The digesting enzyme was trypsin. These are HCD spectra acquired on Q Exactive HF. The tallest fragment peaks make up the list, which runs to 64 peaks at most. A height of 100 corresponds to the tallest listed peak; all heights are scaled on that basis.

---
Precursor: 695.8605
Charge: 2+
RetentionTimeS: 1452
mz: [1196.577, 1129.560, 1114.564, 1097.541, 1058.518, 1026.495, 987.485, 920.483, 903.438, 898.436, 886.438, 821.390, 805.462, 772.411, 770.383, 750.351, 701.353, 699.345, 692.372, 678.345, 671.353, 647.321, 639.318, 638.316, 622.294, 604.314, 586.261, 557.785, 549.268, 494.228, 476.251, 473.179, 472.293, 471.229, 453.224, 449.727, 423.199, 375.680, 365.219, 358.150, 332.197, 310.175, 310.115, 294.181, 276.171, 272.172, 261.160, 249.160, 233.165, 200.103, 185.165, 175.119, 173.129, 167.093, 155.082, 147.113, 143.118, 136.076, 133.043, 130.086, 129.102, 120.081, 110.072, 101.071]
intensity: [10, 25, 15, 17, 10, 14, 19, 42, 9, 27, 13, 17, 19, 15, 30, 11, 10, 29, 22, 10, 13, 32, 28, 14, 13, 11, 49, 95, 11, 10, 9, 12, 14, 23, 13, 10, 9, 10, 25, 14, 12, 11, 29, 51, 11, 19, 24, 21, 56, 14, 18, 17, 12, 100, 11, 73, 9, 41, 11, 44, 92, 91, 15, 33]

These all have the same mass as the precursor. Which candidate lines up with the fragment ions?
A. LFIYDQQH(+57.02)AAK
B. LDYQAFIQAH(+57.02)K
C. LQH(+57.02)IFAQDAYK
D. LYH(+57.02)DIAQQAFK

The answer is D, LYH(+57.02)DIAQQAFK.

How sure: probable
Identified fragments: 101.071 immonium Q, 110.072 immonium H, 120.081 immonium F, 129.102 y1-H2O, 130.086 y1-NH3, 136.076 immonium Y, 147.113 y1, 200.103 int(AQ), 249.160 a2, 276.171 y2-H2O, 294.181 y2, 310.115 int(H(+57.02)D), 358.150 int(YH(+57.02)), 365.219 y3, 423.199 int(H(+57.02)DI), 449.727 b7^2+, 453.224 b3-H2O, 471.229 b3, 473.179 int(YH(+57.02)D), 476.251 y4-NH3, 549.268 b9^2+, 557.785 y9^2+, 586.261 b4, 604.314 y5-NH3, 639.318 y10^2+, 671.353 a5, 692.372 y6, 699.345 b5, 770.383 b6, 805.462 y7, 898.436 b7, 920.483 y8, 1026.495 b8, 1097.541 b9, 1114.564 y9